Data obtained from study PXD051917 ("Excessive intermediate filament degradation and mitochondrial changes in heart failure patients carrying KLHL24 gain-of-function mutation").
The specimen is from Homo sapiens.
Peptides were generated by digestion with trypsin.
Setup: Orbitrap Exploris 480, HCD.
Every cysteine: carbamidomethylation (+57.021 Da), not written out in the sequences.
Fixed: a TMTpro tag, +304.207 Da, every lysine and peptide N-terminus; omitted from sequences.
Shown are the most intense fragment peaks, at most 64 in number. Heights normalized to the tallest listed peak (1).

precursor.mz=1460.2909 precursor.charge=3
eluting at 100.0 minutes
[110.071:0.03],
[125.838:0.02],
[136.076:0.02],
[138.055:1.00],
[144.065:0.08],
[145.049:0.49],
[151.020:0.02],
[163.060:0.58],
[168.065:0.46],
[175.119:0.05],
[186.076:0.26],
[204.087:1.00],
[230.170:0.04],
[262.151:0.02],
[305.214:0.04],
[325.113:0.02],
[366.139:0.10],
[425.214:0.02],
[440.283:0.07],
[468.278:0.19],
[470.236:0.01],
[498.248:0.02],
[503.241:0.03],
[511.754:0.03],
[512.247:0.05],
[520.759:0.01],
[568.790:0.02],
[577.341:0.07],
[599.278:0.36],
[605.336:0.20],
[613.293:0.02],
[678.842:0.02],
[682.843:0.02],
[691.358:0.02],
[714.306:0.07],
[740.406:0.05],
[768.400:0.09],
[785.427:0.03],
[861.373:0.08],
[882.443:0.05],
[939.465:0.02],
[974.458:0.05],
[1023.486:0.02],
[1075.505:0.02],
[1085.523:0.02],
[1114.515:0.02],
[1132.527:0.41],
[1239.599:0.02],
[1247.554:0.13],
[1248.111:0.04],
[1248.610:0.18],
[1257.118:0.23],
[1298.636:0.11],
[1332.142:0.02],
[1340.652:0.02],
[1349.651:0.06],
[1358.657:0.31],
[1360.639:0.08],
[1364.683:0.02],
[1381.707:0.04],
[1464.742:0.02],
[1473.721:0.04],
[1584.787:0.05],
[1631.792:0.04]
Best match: YHYN[Glycan:HexNAc2Hex9]GTLLDGTLFDSSYSR selected as M+1
Assignment confidence: 90%
Mods: an N-glycan of composition HexNAc2Hex9 on N4
Chemical formula: C177[13C]7H282N28[15N]2O91
From protein: Peptidyl-prolyl cis-trans isomerase FKBP9 (FKBP9, O95302)
Organism: Homo sapiens
Observed mass: 4377.851 Da (M+1 peak)
Order not fixed by the main ion series: none
Peak labels: [(110.071, "Imm-H"), (136.076, "Imm-Y"), (138.055, "oxonium HexNAc fragment"), (144.065, "oxonium HexNAc fragment"), (168.065, "oxonium HexNAc-2H2O"), (175.119, "y1"), (186.076, "oxonium HexNAc-H2O"), (204.087, "oxonium HexNAc"), (262.151, "y2"), (305.214, "tag ion"), (366.139, "oxonium HexHexNAc"), (425.214, "y3"), (440.283, "a1"), (468.278, "b1"), (470.236, "b5++"), (511.754, "b6-H2O++"), (512.247, "y4"), (520.759, "b6++"), (568.790, "b7-NH3++"), (577.341, "a2"), (599.278, "y5"), (605.336, "b2"), (682.843, "b9-NH3++"), (691.358, "b9++"), (714.306, "y6"), (740.406, "a3"), (768.400, "b3"), (861.373, "y7"), (882.443, "b4"), (939.465, "b5"), (974.458, "y8"), (1023.486, "y18++"), (1075.505, "y9"), (1114.515, "y10-H2O"), (1132.527, "y10"), (1247.554, "y11"), (1257.118, "Y0++"), (1358.657, "Y1++"), (1360.639, "y12"), (1364.683, "b9-NH3"), (1381.707, "b9"), (1473.721, "y13"), (1631.792, "y15")]